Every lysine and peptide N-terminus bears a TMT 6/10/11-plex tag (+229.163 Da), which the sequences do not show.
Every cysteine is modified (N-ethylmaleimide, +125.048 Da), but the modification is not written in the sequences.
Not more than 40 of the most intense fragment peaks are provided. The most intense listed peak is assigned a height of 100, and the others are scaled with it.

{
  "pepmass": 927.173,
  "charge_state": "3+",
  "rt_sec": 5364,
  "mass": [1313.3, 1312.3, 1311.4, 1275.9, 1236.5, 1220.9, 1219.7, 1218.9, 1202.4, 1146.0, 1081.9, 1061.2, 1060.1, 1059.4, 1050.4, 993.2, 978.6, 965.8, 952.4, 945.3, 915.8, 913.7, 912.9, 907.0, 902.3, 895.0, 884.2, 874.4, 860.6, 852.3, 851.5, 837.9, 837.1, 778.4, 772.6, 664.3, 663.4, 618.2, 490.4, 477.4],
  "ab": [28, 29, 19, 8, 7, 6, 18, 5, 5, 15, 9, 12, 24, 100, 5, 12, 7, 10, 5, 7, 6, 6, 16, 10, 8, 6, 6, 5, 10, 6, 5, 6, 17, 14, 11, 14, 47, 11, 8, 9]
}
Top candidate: LFQLTVERTPEEESIDWTK
Posterior probability: 0.99
Elemental formula: C120[13C]8H201N27[15N]2O39
Calculated monoisotopic mass: 2778.4846 Da
Intensity explained: 56%
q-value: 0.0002
Order taken from the database: L1-F2, L4-E7, R8-E11
Peaks accounted for: {"y2": 477.4, "y3": 663.4, "y4": 778.4, "y6": 978.6, "y8": 1236.5, "y12^2+": 860.6, "y16^2+": 1081.9, "y17^2+": 1146.0, "b2": 490.4, "b3": 618.2, "b11^2+": 772.6, "b12^2+": 837.1, "b14^2+": 945.3, "b16^2+": 1059.4, "b18^2+": 1202.4, "y5-NH3": 874.4, "y12-H2O^2+": 851.5, "y13-H2O^2+": 915.8, "y3 iso1": 664.3}

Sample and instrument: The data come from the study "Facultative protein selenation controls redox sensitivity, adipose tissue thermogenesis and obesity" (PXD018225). The sample derives from Mus musculus. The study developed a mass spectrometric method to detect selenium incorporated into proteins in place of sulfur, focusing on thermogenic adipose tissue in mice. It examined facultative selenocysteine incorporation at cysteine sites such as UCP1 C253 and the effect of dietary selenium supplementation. The protein sample was treated with trypsin for digestion. Mass spectrometer LTQ Orbitrap Velos, fragmentation CID. Expect fragment mass errors of up to 0.5 m/z.